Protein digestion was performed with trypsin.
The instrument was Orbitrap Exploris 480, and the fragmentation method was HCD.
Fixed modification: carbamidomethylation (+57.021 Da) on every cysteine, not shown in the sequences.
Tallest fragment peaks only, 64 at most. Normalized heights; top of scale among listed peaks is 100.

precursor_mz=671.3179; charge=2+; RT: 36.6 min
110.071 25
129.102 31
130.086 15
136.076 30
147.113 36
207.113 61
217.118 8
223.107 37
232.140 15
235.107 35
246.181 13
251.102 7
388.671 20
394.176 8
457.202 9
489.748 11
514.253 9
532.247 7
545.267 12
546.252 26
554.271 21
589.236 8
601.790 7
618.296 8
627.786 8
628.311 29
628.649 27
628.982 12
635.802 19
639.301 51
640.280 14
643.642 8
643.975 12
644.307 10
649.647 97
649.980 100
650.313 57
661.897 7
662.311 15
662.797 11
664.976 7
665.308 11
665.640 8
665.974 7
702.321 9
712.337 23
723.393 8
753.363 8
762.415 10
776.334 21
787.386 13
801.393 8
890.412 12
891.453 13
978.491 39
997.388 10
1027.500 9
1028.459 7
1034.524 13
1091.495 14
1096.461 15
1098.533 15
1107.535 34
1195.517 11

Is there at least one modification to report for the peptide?
None.

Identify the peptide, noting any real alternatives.
1. AYESECKEVVK - 99%

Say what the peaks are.
a2 = 207.113; y8 = 978.491; y1 = 147.113; b2 = 235.107; y9 = 1107.535; y1-H2O = 129.102; Y immonium = 136.076; y9²⁺ = 554.271; y10²⁺ = 635.802; precursor-H2O²⁺ = 662.311; b9 = 1096.461; y1-NH3 = 130.086; y2 = 246.181; y7 = 891.453; y9-H2O²⁺ = 545.267; y8²⁺ = 489.748; b10 = 1195.517; y6 = 762.415; b8 = 997.388

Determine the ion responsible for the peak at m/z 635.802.
It is y10²⁺ at m/z 635.802: the last 10 residues (YESECKEVVK), charge 2+.

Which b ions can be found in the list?
b2, b8, b9 and b10.

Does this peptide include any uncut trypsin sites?
Missed sites: 1, after K7.

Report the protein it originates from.
Protein translocase subunit SecA (secA, A0A6N2WLR3, Bacteroides intestinalis), residues 938 to 948.